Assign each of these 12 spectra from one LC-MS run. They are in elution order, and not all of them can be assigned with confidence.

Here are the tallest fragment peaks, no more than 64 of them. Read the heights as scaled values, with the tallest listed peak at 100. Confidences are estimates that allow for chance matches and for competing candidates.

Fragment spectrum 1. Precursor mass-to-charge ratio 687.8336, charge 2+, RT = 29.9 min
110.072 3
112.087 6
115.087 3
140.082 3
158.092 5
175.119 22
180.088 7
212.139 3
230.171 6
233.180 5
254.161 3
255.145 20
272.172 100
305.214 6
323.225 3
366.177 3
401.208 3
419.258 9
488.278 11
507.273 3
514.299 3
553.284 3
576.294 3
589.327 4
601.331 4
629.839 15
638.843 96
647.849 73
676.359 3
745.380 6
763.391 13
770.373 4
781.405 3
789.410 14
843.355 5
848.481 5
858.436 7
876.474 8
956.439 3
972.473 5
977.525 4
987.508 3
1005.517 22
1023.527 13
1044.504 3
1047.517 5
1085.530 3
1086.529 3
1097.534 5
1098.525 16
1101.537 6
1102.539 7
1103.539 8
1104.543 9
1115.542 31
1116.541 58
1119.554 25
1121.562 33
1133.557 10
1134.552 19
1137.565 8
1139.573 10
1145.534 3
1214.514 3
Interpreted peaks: 112.087 [immonium R-NH3]; 158.092 [y1-NH3]; 175.119 [y1]; 254.161 [y2-H2O]; 255.145 [y2-NH3]; 272.172 [y2]; 305.214 [whole tag]; 419.258 [b1]; 488.278 [b2-H3PO4]; 514.299 [y4]; 589.327 [b3-H3PO4]; 601.331 [y5]; 638.843 [p-H3PO4^2+]; 676.359 [b4-H3PO4]; 763.391 [b5-H3PO4]; 789.410 [y7]; 843.355 [b5-H2O]; 858.436 [y8-H3PO4]; 876.474 [b6-H3PO4]; 956.439 [b6-H2O]; 1005.517 [b7-H3PO4]
Interpretation: (tmtpro)-NS(ph)TSSIEPR
Posterior probability: 98%
Also possible: none

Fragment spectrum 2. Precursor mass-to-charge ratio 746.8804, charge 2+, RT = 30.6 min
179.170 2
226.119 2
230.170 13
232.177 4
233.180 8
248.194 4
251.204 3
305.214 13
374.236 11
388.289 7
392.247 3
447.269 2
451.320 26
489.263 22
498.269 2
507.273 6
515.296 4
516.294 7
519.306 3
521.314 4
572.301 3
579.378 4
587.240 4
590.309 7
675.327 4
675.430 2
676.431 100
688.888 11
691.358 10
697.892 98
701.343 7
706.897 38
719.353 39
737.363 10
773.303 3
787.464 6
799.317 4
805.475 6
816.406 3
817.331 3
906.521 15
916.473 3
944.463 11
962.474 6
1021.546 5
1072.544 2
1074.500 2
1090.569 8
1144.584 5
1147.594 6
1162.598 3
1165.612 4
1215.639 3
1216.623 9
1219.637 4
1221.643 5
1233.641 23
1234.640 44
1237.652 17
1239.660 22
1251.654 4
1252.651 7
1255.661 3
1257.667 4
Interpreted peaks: 226.119 [internal PQ]; 305.214 [whole tag]; 451.320 [y1]; 489.263 [b2-H3PO4]; 579.378 [y2]; 587.240 [b2]; 590.309 [b3-H3PO4]; 676.431 [y3]; 697.892 [p-H3PO4^2+]; 719.353 [b4-H3PO4]; 787.464 [y4-H2O]; 799.317 [b4-H2O]; 805.475 [y4]; 816.406 [b5-H3PO4]; 817.331 [b4]; 906.521 [y5]; 944.463 [b6-H3PO4]; 1021.546 [y6]
Interpretation: (tmtpro)-S(ph)DTEPQK(tmtpro)
Posterior probability: 99%
Also possible: none

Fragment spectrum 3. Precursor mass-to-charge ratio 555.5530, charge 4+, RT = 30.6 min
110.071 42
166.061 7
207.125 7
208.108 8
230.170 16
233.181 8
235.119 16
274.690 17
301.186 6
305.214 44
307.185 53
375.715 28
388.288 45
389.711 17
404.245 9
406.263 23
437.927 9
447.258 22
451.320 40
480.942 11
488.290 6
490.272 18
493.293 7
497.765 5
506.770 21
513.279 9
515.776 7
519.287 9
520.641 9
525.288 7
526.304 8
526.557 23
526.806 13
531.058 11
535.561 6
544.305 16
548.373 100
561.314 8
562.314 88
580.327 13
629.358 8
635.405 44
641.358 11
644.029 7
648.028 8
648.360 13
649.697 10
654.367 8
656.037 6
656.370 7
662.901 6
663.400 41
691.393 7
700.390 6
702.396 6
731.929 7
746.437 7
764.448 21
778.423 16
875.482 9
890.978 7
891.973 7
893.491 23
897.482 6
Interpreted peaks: 110.071 [immonium H]; 207.125 [internal PH-CO]; 235.119 [internal PH]; 274.690 [y2^2+]; 305.214 [whole tag]; 406.263 [b1]; 451.320 [y1]; 488.290 [y7^3+]; 493.293 [b2]; 520.641 [y8^3+]; 531.058 [p-H3PO4^4+]; 548.373 [y2]; 562.314 [b3-H3PO4]; 635.405 [y3]; 663.400 [y6^2+]; 691.393 [internal K(tmtpro)EE]; 731.929 [y7^2+]; 746.437 [y4-H2O]; 764.448 [y4]; 778.423 [internal K(tmtpro)EES]; 875.482 [y5-H2O]; 893.491 [y5]
Interpretation: (tmtpro)-TSS(ph)PHK(tmtpro)EESPK(tmtpro)
Posterior probability: 95%
Also possible: none

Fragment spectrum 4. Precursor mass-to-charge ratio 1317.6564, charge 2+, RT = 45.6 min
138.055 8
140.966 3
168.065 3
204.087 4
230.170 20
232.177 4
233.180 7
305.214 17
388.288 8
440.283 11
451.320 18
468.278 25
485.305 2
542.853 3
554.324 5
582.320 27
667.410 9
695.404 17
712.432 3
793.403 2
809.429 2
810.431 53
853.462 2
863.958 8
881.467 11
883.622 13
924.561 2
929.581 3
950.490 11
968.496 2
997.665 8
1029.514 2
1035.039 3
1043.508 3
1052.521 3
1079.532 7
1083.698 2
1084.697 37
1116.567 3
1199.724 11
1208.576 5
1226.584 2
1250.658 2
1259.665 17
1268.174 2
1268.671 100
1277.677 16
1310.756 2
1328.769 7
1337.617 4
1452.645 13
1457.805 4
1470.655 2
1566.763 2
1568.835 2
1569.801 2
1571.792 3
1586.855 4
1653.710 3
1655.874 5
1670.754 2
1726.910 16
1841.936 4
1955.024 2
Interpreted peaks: 305.214 [whole tag]; 440.283 [a1]; 451.320 [y1]; 468.278 [b1]; 554.324 [a2]; 582.320 [b2]; 667.410 [a3]; 695.404 [b3]; 793.403 [b4-NH3]; 810.431 [b4]; 863.958 [y10-H3PO4^2+]; 881.467 [b5]; 883.622 [y2]; 950.490 [b6-H3PO4]; 997.665 [y3]; 1035.039 [y13-H3PO4^2+]; 1043.508 [b13-H3PO4^2+]; 1079.532 [b7-H3PO4]; 1084.697 [y4]; 1199.724 [y5]; 1208.576 [b8-H3PO4]; 1268.671 [p-H3PO4^2+]; 1310.756 [y6-H2O]; 1328.769 [y6]; 1337.617 [b9-H3PO4]; 1452.645 [b10-H3PO4]; 1457.805 [y7]; 1568.835 [y8-H2O]; 1586.855 [y8]; 1653.710 [b12-H3PO4]; 1655.874 [y9-H3PO4]; 1726.910 [y10-H3PO4]; 1841.936 [y11-H3PO4]; 1955.024 [y12-H3PO4]
Interpretation: (tmtpro)-YNLDAS(ph)EEEDSNK(tmtpro)K(tmtpro)
Posterior probability: 99%
Also possible: none

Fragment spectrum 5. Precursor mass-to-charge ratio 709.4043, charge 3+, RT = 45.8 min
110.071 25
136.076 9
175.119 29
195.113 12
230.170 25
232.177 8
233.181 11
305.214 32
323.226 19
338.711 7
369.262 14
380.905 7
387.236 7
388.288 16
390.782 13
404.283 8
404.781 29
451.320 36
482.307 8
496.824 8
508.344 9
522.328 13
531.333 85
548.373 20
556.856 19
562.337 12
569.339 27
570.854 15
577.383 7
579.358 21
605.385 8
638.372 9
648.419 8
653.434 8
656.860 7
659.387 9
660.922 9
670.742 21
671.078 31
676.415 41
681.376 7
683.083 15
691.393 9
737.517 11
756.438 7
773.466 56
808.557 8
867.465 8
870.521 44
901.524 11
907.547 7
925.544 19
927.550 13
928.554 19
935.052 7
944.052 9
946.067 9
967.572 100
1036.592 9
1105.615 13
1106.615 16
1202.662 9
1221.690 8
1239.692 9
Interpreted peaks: 175.119 [y1]; 195.113 [internal PP]; 305.214 [whole tag]; 338.711 [y6^2+]; 369.262 [b1^2+]; 387.236 [y7^2+]; 404.781 [b2^2+]; 482.307 [y4]; 496.824 [b4^2+]; 531.333 [b5-H3PO4^2+]; 562.337 [y5-NH3]; 579.358 [y5]; 659.387 [y6-NH3]; 676.415 [y6]; 737.517 [b1]; 756.438 [y7-NH3]; 773.466 [y7]; 808.557 [b2]; 870.521 [y8]; 967.572 [y9]; 1036.592 [y10-H3PO4]
Interpretation: (tmtpro)-K(tmtpro)APSS(ph)PPPPPPPLR
Posterior probability: 98%
Also possible: none

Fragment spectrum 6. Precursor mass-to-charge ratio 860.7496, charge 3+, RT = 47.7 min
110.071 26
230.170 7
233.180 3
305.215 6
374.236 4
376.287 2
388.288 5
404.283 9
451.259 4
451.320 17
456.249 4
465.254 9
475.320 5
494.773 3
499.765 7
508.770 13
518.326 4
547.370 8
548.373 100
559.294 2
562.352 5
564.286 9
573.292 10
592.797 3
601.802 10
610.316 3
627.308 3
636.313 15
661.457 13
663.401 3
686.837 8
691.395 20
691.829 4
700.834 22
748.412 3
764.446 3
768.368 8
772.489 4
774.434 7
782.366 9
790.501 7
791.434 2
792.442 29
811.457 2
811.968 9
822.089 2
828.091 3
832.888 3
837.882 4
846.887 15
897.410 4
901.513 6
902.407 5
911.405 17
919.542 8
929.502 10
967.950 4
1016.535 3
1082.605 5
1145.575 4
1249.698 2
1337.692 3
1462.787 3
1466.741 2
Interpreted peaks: 110.071 [immonium H]; 305.215 [whole tag]; 376.287 [a1]; 404.283 [b1]; 451.320 [y1]; 456.249 [b6-H2O^2+]; 465.254 [b6^2+]; 475.320 [b2]; 499.765 [b7-H2O^2+]; 508.770 [b7^2+]; 548.373 [y2]; 562.352 [b3]; 564.286 [b8-H2O^2+]; 573.292 [b8^2+]; 592.797 [b9-H2O^2+]; 601.802 [b9^2+]; 636.313 [b10-H3PO4^2+]; 661.457 [y3]; 663.401 [a4]; 691.395 [b4]; 700.834 [b11-H3PO4^2+]; 764.446 [a5]; 772.489 [y4-H2O]; 774.434 [b5-H2O]; 782.366 [b12-H3PO4^2+]; 790.501 [y4]; 792.442 [b5]; 828.091 [p-H3PO4^3+]; 846.887 [b13-H3PO4^2+]; 911.405 [b14-H3PO4^2+]; 919.542 [y5]; 929.502 [b6]; 967.950 [b15-H3PO4^2+]; 1016.535 [b7]; 1082.605 [y6]; 1145.575 [b8]; 1337.692 [y9-H3PO4]; 1466.741 [y10-H3PO4]
Interpretation: (tmtpro)-VASETHSEGS(ph)EYEELPK(tmtpro)
Posterior probability: 99%
Also possible: none

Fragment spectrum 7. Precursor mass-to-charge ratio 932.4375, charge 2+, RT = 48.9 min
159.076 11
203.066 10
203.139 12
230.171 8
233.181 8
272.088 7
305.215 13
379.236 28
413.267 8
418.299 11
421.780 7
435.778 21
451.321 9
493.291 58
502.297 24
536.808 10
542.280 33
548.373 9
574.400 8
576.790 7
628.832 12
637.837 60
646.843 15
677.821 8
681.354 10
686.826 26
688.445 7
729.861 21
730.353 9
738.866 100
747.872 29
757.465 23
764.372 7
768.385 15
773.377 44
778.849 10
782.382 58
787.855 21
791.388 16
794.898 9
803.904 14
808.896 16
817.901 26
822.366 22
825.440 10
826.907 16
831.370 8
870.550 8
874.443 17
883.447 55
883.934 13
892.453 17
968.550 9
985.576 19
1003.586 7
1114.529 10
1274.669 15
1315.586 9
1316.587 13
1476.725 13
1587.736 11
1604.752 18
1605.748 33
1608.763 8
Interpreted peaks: 159.076 [internal SA]; 203.066 [internal DS]; 203.139 [y2]; 305.215 [whole tag]; 418.299 [b1]; 536.808 [b7-H3PO4^2+]; 574.400 [b2]; 576.790 [b7-H2O^2+]; 637.837 [b9-H3PO4^2+]; 677.821 [b9-H2O^2+]; 681.354 [b10-H3PO4^2+]; 686.826 [b9^2+]; 688.445 [b3]; 738.866 [b11-H3PO4^2+]; 757.465 [b4-H3PO4]; 778.849 [b11-H2O^2+]; 782.382 [b12-H3PO4^2+]; 787.855 [b11^2+]; 817.901 [b13-H3PO4^2+]; 822.366 [b12-H2O^2+]; 831.370 [b12^2+]; 870.550 [b5-H3PO4]; 883.447 [p-H3PO4^2+]; 985.576 [b6-H3PO4]; 1274.669 [b9-H3PO4]; 1476.725 [b11-H3PO4]
Interpretation: (tmtpro)-LRNS(ph)LDSSDSDSAL
Posterior probability: 99%
Also possible: none

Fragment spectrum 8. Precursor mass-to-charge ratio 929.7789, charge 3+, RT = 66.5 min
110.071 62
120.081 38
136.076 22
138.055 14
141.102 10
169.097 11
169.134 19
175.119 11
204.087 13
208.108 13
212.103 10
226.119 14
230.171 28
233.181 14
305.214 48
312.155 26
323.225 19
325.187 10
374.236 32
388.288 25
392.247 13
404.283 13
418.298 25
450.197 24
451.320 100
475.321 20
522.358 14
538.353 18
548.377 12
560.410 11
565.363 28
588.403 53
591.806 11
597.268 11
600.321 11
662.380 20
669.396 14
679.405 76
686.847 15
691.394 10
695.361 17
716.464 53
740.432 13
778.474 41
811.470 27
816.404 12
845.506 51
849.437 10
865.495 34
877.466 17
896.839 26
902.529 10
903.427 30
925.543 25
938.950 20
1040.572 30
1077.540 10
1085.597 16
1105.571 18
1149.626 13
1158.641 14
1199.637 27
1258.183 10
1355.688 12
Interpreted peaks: 120.081 [immonium F]; 305.214 [whole tag]; 312.155 [internal PVD]; 418.298 [b1]; 451.320 [y1]; 475.321 [b2]; 560.410 [a3]; 565.363 [y2]; 588.403 [b3]; 662.380 [y3-NH3]; 679.405 [y3]; 716.464 [b4]; 778.474 [y4]; 845.506 [b5]; 902.529 [b6]; 925.543 [y5]; 1040.572 [y6]; 1085.597 [b8-H3PO4]; 1199.637 [b9-H3PO4]
Interpretation: (tmtpro)-LGLQEGS(ph)NNSS(ph)PVDFVNNK(tmtpro)
Posterior probability: 85%
Also possible: (tmtpro)-LGLQEGS(ph)NNS(ph)SPVDFVNNK(tmtpro) 10%
The fragments leave the site open.

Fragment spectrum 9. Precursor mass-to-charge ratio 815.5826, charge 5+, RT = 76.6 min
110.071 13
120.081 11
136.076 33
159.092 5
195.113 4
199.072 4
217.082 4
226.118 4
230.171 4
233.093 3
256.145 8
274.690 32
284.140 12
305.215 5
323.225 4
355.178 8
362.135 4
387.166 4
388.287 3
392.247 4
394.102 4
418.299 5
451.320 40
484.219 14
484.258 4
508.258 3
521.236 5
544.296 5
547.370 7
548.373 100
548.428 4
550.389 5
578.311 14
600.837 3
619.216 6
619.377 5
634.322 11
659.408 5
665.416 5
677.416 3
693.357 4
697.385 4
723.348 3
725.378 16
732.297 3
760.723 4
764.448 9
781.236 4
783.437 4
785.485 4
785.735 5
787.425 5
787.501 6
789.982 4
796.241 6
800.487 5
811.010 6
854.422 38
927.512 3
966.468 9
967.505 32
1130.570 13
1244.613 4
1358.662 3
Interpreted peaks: 120.081 [immonium F]; 136.076 [immonium Y]; 159.092 [immonium W]; 199.072 [internal ES-H2O]; 217.082 [internal ES]; 226.118 [internal PQ]; 256.145 [internal PW-CO]; 274.690 [y2^2+]; 284.140 [internal PW]; 305.215 [whole tag]; 355.178 [internal PWA]; 387.166 [internal WAE]; 392.247 [b1]; 394.102 [internal S(ph)PE]; 451.320 [y1]; 484.219 [internal PWAE]; 548.373 [y2]; 578.311 [b3]; 659.408 [y3-H2O]; 677.416 [y3]; 697.385 [a4]; 725.378 [b4]; 764.448 [y4]; 854.422 [b5]; 927.512 [y5]; 967.505 [b6]; 1130.570 [b7]; 1244.613 [b8]; 1358.662 [b9]
Interpretation: (tmtpro)-SEGFELYNNSTQNGS(ph)PESPQLPWAEYSEPK(tmtpro)
Posterior probability: 40%
Also possible: (tmtpro)-SEGFELYNNSTQNGSPES(ph)PQLPWAEYSEPK(tmtpro) 40%; something else 20%
The fragments leave the site open.

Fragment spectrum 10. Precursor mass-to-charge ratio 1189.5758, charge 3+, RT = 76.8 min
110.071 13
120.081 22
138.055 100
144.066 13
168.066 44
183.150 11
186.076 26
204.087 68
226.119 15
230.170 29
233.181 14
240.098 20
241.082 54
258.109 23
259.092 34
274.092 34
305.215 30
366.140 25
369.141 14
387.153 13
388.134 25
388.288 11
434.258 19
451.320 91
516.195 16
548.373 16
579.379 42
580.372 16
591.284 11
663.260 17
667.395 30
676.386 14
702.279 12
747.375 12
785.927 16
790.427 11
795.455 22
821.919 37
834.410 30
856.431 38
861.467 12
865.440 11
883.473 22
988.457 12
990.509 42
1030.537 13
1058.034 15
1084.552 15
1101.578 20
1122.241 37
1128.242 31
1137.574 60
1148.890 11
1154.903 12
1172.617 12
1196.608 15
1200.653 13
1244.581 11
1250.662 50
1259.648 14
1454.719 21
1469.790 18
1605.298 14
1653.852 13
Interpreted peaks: 110.071 [immonium H]; 305.215 [whole tag]; 591.284 [y6]; 747.375 [y8]; 834.410 [y9]; 1084.552 [y11]; 1200.653 [b8-H3PO4]; 1244.581 [y12]; 1454.719 [y14]
Interpretation: (tmtpro)-SLLQS(ph)EQQPSWTDDLPLC(cam)HLSGVGSASNR
Posterior probability: 65%
Also possible: (tmtpro)-S(ph)LLQSEQQPSWTDDLPLC(cam)HLSGVGSASNR 20%
The fragments leave the site open.

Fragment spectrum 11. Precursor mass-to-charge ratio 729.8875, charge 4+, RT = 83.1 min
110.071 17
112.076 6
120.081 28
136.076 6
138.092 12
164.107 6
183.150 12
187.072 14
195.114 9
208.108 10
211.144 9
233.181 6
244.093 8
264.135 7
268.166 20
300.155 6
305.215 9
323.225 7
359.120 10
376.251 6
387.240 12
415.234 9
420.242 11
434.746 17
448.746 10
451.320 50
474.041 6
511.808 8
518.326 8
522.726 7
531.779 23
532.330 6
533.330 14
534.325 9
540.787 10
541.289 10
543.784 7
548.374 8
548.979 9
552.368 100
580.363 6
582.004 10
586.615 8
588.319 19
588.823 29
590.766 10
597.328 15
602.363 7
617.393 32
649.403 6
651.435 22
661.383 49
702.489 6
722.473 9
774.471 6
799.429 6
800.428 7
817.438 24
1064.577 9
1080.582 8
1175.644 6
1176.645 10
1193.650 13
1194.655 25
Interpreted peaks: 120.081 [immonium F]; 183.150 [internal LP-CO]; 187.072 [internal GE]; 195.114 [internal PP]; 211.144 [internal LP]; 244.093 [internal GEG]; 268.166 [internal PLG]; 300.155 [internal LGE]; 305.215 [whole tag]; 359.120 [internal GEGD]; 415.234 [internal PLGF]; 420.242 [b1]; 451.320 [y1]; 533.330 [b2]; 552.368 [y2]; 588.823 [y9-NH3^2+]; 597.328 [y9^2+]; 651.435 [y3]; 661.383 [b3]; 722.473 [y4]; 817.438 [b5-H3PO4]; 1080.582 [y8]; 1175.644 [y9-H2O]; 1176.645 [y9-NH3]
Interpretation: (tmtpro)-DLQSS(ph)PPSLPLGFLGEGDAVTK(tmtpro)
Posterior probability: 70%
Also possible: (tmtpro)-DLQS(ph)SPPSLPLGFLGEGDAVTK(tmtpro) 15%; something else 15%
The fragments leave the site open.

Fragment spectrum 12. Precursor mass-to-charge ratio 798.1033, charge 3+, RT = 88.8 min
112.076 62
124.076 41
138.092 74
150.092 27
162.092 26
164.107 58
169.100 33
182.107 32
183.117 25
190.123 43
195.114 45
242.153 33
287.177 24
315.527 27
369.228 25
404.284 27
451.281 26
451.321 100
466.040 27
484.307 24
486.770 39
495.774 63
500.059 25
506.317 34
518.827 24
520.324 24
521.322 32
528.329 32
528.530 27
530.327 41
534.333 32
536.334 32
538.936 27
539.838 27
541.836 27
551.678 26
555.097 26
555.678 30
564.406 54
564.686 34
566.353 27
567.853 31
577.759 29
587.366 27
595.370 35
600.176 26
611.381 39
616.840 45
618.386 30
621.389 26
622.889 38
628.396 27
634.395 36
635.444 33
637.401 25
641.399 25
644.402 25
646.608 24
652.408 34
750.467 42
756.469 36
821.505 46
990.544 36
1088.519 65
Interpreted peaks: 404.284 [b1]; 451.321 [y1]; 564.406 [y2]; 635.444 [y3]; 750.467 [y4]; 821.505 [y5]; 990.544 [b7-H3PO4]; 1088.519 [b7]
Interpretation: (tmtpro)-VLS(ph)TSTDLEAAVADALK(tmtpro)
Posterior probability: 40%
Also possible: (tmtpro)-VLST(ph)STDLEAAVADALK(tmtpro) 30%; (tmtpro)-VLSTS(ph)TDLEAAVADALK(tmtpro) 15%
The fragments leave the site open.

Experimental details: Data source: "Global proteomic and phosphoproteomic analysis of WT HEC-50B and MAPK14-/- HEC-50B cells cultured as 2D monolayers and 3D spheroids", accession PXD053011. The biological material was derived from Homo sapiens. CSK lysis, reduction/alkylation, LysC/trypsin digestion, TMTpro 16plex labelling, pooling, high pH reversed-phase fractionation, Fe-NTA phosphopeptide enrichment; nanoLC on Aurora C18, 100 min gradient, Orbitrap Exploris 480 turboTMTpro, HCD. Experimental condition: strain: HEC-50B; material: cells; time: 12 days culture; extract: phosphopeptides (Fe-NTA enrichment); mixed conditions: wild type and MAPK14 knockout, 2D monolayer and 3D spheroid; fraction: 4. For digestion, trypsin was used. Acquisition: HCD on Orbitrap Exploris 480.